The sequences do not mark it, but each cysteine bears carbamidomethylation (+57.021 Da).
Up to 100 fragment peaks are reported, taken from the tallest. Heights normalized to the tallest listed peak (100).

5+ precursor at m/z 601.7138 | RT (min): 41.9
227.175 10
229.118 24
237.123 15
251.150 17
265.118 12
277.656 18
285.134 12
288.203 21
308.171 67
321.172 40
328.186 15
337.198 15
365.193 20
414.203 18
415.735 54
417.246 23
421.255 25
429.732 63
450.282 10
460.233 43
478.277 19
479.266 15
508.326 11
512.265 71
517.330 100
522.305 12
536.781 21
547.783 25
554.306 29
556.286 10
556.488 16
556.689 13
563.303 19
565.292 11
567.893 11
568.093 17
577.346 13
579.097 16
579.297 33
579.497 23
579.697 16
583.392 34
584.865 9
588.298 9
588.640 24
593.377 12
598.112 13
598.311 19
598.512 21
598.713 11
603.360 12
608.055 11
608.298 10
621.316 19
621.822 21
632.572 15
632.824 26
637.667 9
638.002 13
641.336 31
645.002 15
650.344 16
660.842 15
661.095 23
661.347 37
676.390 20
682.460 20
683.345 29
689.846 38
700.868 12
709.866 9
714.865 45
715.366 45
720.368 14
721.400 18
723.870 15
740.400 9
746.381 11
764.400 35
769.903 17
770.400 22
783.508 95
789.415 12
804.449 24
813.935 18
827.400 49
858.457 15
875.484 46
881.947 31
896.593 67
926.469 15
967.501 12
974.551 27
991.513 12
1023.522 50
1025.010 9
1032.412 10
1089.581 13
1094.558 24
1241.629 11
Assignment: LGGHLVSGHVDGLGEVVHFAPVGESHELR
Reliability: 99%
Modified residues: none
Share of listed intensity explained: 59%
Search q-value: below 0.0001
Organism: Cupriavidus necator
Interpreted peaks: int. HL 251.150; y4^2 277.656; int. HF 285.134; y2 288.203; int. GHL 308.171; y5^2 321.172; a4 337.198; b4 365.193; y7^2 414.203; y3 417.246; b9^2 429.732; a5 450.282; y12^3 460.233; b5 478.277; b10^2 479.266; y9^2 512.265; b11^2 536.781; y10^2 547.783; y4 554.306; b12-18^2 556.286; b12^2 565.292; b6 577.346; y28^5 579.097; y28^5 13C 579.297; y28^5 13C2 579.497; y28^5 13C3 579.697; y16^3 588.298; b18^3 588.640; parent-18^5 598.112; parent-17^5 598.311; parent-17^5 13C 598.512; parent-17^5 13C2 598.713; y11^2 621.316; y11^2 13C 621.822; b19^3 637.667; b19^3 13C 638.002; y5 641.336; y18^3 645.002; b14^2 650.344; b20^3 661.347; y19^3 683.345; y12^2 689.846; b15^2 714.865; b15^2 13C 715.366; b8 721.400; b16^2 764.400; b17^2 813.935; y7 827.400; b9 858.457; y16^2 881.947; y8 926.469; b20^2 991.513; y9 1023.522; b22^2 1089.581; y10 1094.558; y11 1241.629
Probably mixed in: LDVAQISEISK [z=2] - b2 229.118; b3 328.186; y5 563.303; y6 676.390; y7 804.449; y8 875.484; y9 974.551

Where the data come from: The sample was sourced from Cupriavidus necator H16. Conditions of this sample: strain: H16 (DSM 428); genome: GCA_000009285.2; material: whole cells; setting: chemostat steady state; medium: minimal medium, ammonium limitation (fructose carbon source); dilution rate: 0.20 per hour. Proteolytic enzyme: trypsin. Mass spectrometer Q Exactive HF, fragmentation HCD.